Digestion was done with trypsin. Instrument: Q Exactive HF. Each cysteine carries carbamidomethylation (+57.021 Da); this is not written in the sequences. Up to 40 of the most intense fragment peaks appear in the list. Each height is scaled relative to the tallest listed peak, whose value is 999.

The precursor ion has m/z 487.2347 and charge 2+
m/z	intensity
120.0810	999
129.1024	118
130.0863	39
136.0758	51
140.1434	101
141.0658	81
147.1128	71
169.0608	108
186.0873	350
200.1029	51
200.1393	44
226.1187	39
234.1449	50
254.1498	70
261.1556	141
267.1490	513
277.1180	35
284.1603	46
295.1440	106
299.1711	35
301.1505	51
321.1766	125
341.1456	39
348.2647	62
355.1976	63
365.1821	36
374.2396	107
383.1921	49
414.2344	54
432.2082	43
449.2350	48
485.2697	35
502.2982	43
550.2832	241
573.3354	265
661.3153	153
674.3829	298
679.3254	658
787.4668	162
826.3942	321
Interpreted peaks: 120.0810 imm(F), 129.1024 y1-H2O, 130.0863 y1-NH3, 147.1128 y1, 234.1449 y2, 267.1490 a2, 277.1180 internal-FE, 295.1440 b2, 321.1766 y3, 432.2082 y4-NH3, 449.2350 y4, 550.2832 y5, 661.3153 y6-H2O, 679.3254 y6, 826.3942 y7
Best hit: FFETQSSK [0.99]
PTMs: none
Chemical formula: C44H64N10O15
Calculated monoisotopic mass: 972.4553 Da
Explained intensity: 60%
Bond coverage: 7 of 7
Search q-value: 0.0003
Neutral mass: 972.455 Da
Stretches of unproven order: none
Probable co-eluting peptide: ANLTAQINK (2+, m/z 486.78): 186.0873 b2, 261.1556 y2, 299.1711 b3, 374.2396 y3, 502.2982 y4, 573.3354 y5, 674.3829 y6, 787.4668 y7